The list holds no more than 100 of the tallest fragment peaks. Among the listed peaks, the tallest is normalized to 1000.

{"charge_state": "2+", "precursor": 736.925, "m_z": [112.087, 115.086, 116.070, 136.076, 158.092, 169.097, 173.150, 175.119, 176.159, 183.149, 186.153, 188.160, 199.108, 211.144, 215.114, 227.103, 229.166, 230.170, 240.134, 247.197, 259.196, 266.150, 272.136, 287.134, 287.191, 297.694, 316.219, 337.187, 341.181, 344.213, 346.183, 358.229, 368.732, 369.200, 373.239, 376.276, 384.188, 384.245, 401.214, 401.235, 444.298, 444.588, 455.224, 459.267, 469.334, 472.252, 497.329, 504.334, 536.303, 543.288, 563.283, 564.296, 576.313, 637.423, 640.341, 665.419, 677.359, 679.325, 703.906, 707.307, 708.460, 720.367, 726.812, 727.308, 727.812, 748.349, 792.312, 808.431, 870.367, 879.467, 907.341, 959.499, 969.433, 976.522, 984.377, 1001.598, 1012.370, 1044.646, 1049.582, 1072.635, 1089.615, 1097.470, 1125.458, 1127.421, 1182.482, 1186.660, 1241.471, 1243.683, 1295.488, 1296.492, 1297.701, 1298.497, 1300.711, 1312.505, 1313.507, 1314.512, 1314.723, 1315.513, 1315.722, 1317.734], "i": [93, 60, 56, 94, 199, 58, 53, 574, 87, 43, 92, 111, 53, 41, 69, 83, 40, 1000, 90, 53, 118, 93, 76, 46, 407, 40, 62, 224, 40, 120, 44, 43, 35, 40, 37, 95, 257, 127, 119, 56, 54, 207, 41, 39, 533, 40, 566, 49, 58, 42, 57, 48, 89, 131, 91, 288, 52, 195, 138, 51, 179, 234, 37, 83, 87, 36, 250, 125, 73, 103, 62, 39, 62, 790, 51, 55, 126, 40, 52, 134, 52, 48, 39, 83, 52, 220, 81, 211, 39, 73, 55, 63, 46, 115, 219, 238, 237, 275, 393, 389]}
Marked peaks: y1 175.119; y3 401.214; y4 472.252; y5 543.288; y6 640.341; y7^2+ 369.200; y8 808.431; y9 879.467; y10 976.522; y12 1186.660; b1 287.191; b2 384.245; b3 497.329; b5 665.419; b9 1001.598; b10 1072.635; y1-NH3 158.092; y2-NH3 287.134; y3-NH3 384.188; y4-NH3 455.224; y7-NH3 720.367; y10-NH3 959.499; y11-H2O^2+ 536.303; a1 259.196; a3 469.334; a5 637.423; a10 1044.646; internal PAA 240.134; internal APP 266.150; internal PAAP 337.187; internal PPAAPE 563.283; immonium R-NH3 112.087; whole tag 230.170
Peptide: (tmt)-GPLPAAPPAAPER
Assignment confidence: 99%
Next best: -
Chemical formula: C64[13C]4H110N17[15N]O18 | Protein: Reticulon-4 (Rtn4, Q9JK11) | Position in protein: 92-104 | Precursor neutral mass: 1471.835 Da | Residues whose order the peaks leave open: P11-E12

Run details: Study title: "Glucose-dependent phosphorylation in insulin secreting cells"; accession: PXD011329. Sample source (organism): Rattus norvegicus. Proteolysis: trypsin. MS used: LTQ Orbitrap Elite.